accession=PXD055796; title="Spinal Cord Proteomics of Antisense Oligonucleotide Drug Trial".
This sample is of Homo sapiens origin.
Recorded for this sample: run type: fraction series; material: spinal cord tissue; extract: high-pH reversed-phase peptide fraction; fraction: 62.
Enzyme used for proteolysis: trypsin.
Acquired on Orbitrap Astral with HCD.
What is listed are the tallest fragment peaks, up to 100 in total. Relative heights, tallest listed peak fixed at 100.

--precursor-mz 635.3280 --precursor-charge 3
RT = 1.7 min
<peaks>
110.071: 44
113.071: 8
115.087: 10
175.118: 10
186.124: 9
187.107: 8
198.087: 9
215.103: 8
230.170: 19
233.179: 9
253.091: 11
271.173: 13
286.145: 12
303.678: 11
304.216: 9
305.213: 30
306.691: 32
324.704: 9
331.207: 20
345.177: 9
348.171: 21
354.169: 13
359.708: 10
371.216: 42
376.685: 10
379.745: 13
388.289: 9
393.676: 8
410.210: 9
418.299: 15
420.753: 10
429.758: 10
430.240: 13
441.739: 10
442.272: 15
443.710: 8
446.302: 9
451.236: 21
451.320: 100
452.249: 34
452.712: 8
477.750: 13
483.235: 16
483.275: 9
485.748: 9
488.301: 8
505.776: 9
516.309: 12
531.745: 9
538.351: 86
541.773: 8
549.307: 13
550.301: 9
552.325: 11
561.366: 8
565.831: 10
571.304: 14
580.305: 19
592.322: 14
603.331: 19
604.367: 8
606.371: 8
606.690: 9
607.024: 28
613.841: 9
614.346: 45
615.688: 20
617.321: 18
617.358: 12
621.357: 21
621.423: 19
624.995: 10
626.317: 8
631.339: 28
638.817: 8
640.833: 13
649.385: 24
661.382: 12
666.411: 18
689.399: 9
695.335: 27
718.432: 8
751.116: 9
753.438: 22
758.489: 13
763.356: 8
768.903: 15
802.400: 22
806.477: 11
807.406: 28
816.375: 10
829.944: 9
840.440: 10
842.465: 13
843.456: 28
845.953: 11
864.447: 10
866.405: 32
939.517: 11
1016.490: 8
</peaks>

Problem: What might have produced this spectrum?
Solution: (+304.21)-M(+15.99)QDGNVDASQSK(+304.21)
Match probability: 99%

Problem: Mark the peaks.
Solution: intact tag (305.213) | y3-H2O++ (324.704) | y1 (451.320) | b1 (452.249) | b2-CH4SO (516.309) | y2 (538.351) | b2 (580.305) | b3-CH4SO (631.339) | y3-NH3 (649.385) | y3 (666.411) | b3 (695.335) | y4 (753.438) | b5-CH4SO (802.400) | y5-H2O (806.477) | b5 (866.405) | b7-CH4SO (1016.490)

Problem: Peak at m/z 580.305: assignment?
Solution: Identity of m/z 580.305: b2 - the first 2 residues (MQ), charge 1+.

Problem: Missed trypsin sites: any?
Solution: It has none.

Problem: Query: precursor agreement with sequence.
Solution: Calculation gives m/z 635.3274, hence an error of +1.0 ppm.

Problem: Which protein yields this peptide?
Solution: Plasma membrane calcium-transporting ATPase 2 (ATP2B2, Q01814), residues 336 to 347.